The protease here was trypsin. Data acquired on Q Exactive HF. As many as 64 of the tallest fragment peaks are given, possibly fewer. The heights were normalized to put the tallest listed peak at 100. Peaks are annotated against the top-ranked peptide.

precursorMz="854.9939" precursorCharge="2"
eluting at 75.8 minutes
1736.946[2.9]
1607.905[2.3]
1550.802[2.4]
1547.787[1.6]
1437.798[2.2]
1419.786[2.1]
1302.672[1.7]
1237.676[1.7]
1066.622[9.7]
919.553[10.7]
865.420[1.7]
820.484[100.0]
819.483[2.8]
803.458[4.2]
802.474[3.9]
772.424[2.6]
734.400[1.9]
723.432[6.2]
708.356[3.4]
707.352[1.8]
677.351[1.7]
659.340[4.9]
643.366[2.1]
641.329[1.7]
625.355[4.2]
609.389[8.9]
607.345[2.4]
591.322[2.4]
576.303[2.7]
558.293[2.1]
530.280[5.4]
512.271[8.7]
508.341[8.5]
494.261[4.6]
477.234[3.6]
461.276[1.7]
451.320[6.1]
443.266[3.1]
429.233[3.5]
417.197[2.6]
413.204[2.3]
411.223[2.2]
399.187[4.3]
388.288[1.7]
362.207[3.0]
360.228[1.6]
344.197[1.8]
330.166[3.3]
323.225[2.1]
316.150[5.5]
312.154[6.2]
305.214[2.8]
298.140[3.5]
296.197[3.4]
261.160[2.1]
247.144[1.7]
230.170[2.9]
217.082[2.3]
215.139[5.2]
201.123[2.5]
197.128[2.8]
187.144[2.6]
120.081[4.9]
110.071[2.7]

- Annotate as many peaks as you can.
  451.320 [y1], 508.341 [y2], 609.389 [y3], 723.432 [y4], 820.484 [y5], 919.553 [y6], 1066.622 [y7], 215.139 [b2], 429.233 [b4], 530.280 [b5], 643.366 [b6], 802.474 [y5-H2O], 803.458 [y5-NH3], 197.128 [b2-H2O], 296.197 [b3-H2O], 411.223 [b4-H2O], 512.271 [b5-H2O], 625.355 [b6-H2O], 772.424 [b7-H2O], 187.144 [a2], 201.123 [internal TV], 217.082 [internal DT], 247.144 [internal FV], 261.160 [internal IF], 298.140 [internal TVD-H2O], 312.154 [internal DTI-H2O], 316.150 [internal TVD], 330.166 [internal DTI], 344.197 [internal FVP], 360.228 [internal IFV], 362.207 [internal TIF], 417.197 [internal TVDT], 461.276 [internal TIFV], 477.234 [internal DTIF], 120.081 [immonium F], 305.214 [tag ion]

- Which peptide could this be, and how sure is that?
  LTVDTIFVPNTGK(tmtpro)
Conf.: 98%

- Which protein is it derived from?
  Non-selective voltage-gated ion channel VDAC3 (Vdac3, Q9R1Z0), residues 97 to 109.

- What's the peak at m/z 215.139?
  m/z 215.139 corresponds to b2, i.e. the first 2 residues (LT), charge 1+.